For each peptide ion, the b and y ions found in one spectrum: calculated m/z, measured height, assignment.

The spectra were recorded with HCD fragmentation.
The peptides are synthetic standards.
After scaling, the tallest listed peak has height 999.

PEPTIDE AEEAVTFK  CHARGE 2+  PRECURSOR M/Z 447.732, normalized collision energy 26
147.113	58	y1
201.087	551	b2
247.652	8	y4++
283.171	4	y5++
294.181	139	y2
330.130	65	b3
395.229	311	y3
401.167	20	b4
412.213	4	y7++
494.297	130	y4
500.235	7	b5
565.334	308	y5
694.377	999	y6
823.420	116	y7

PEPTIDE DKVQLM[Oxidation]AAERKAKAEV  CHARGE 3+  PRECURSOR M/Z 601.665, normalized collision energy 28
118.086	38	y1
244.129	396	b2
247.129	27	y2
318.166	18	y3
343.198	294	b3
401.251	28	y7++
446.261	42	y4
471.256	37	b4
501.291	16	y9++
536.809	42	y10++
584.340	41	b5
610.327	143	y11++
666.869	304	y12++
679.366	34	b12++
730.898	807	y13++
743.414	90	b13++
778.932	38	b14++
780.432	999	y14++
843.454	36	b15++
1001.574	26	y9
1072.611	21	y10

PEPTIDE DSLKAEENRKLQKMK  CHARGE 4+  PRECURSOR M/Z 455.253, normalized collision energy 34
147.113	961	y1
203.066	319	b2
258.145	24	b5++
278.153	266	y2
316.150	14	b3
324.199	48	y5++
349.215	359	y8+++
388.247	31	y6++
392.229	107	y9+++
406.248	137	y3
428.902	51	b11+++
435.243	93	y10+++
444.245	42	b4
458.922	456	y11+++
501.621	839	y12+++
514.286	187	b13+++
515.282	93	b5
523.319	199	y8++
534.307	162	y4
539.315	408	y13+++
557.966	126	b14+++
568.326	350	y14+++
586.307	91	b10++
587.840	203	y9++
642.849	29	b11++
647.391	33	y5
652.361	259	y10++
687.880	999	y11++
751.927	188	y12++
773.368	29	b7

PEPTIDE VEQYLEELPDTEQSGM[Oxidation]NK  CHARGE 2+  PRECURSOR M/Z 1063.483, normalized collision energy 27
147.113	8	y1
229.118	52	b2
261.156	24	y2
357.177	182	b3
465.213	43	y4
520.240	104	b4
552.245	61	y5
633.324	108	b5
680.303	48	y6
762.367	90	b6
803.867	7	y14++
809.346	32	y7
891.409	189	b7
910.393	61	y8
949.428	14	y16++
1004.494	131	b8
1025.420	24	y9
1122.473	999	y10
1235.557	202	y11
1364.600	143	y12
1493.642	151	y13
1606.726	64	y14
1769.790	23	y15

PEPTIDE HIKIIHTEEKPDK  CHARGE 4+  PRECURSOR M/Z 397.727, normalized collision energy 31
147.113	422	y1
180.100	366	y3++
251.150	776	b2
262.140	319	y2
328.498	141	y8+++
359.193	999	y3
371.740	388	b6++
423.714	162	y7++
486.785	480	b8++
492.243	446	y8++
492.329	220	b4
548.785	184	y9++
551.306	174	b9++
616.330	189	y5

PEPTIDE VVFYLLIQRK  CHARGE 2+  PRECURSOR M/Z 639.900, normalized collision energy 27
147.113	37	y1
199.144	385	b2
303.214	68	y2
346.213	260	b3
385.766	39	y6++
431.272	143	y3
467.298	140	y7++
509.276	104	b4
540.832	999	y8++
544.357	285	y4
566.847	14	b9++
590.366	175	y9++
622.360	104	b5
657.441	470	y5
735.444	67	b6
770.525	363	y6
848.528	15	b7
933.588	339	y7
976.587	9	b8
1080.656	506	y8
1132.688	29	b9
1179.725	17	y9

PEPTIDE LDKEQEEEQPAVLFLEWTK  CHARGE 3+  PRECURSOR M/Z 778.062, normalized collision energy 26
147.113	130	y1
229.118	94	b2
248.160	107	y2
434.240	114	y3
486.256	29	b4
501.225	184	b8++
563.282	230	y4
565.254	363	b9++
602.342	999	y10++
613.780	126	b10++
614.314	138	b5
649.299	243	b11++
676.366	330	y5
698.833	239	b12++
743.357	113	b6
823.435	718	y6
828.909	89	b14++
936.519	860	y7
1001.442	224	b8
1035.587	522	y8
1106.625	148	y9
1129.501	498	b9
1203.677	758	y10
1297.591	36	b11

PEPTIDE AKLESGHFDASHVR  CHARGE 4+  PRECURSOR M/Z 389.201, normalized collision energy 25
175.119	109	y1
200.139	173	b2
206.127	102	y3++
249.643	48	y4++
274.187	165	y2
285.161	147	y5++
313.223	43	b3
323.495	105	y8+++
342.502	33	y9+++
342.675	73	y6++
362.193	47	b7++
371.513	148	y10+++
411.246	131	y3
414.527	63	y11+++
416.209	219	y7++
427.539	8	b12+++
442.266	10	b4
452.221	537	y12+++
484.738	260	y8++
493.241	68	b9++
494.920	128	y13+++
498.278	104	y4
513.249	114	y9++
528.759	24	b10++
556.765	999	y10++
569.315	139	y5
572.275	13	b11++
586.320	21	b6
621.286	578	y11++
677.829	51	y12++
684.342	201	y6
831.411	168	y7

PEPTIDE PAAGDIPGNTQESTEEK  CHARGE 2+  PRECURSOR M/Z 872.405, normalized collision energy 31
147.113	24	y1
169.097	188	b2
240.134	137	b3
276.155	38	y2
297.156	74	b4
405.198	19	y3
412.183	739	b5
506.246	28	y4
525.267	196	b6
593.278	65	y5
610.276	98	y11++
622.320	12	b7
666.818	18	y12++
722.320	53	y6
788.360	9	y15++
793.384	7	b9
850.379	31	y7
894.432	6	b10
951.427	46	y8
1022.490	8	b11
1065.469	26	y9
1122.491	74	y10
1151.533	14	b12
1219.544	999	y11
1332.628	93	y12
1447.655	24	y13
1468.655	9	b15
1504.676	49	y14
1575.713	49	y15
1597.698	8	b16
1646.750	15	y16

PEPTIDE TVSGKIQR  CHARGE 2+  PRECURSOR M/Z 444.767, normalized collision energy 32
175.119	120	y1
201.123	270	b2
344.709	447	y6++
416.262	88	y3
601.378	107	y5
688.410	999	y6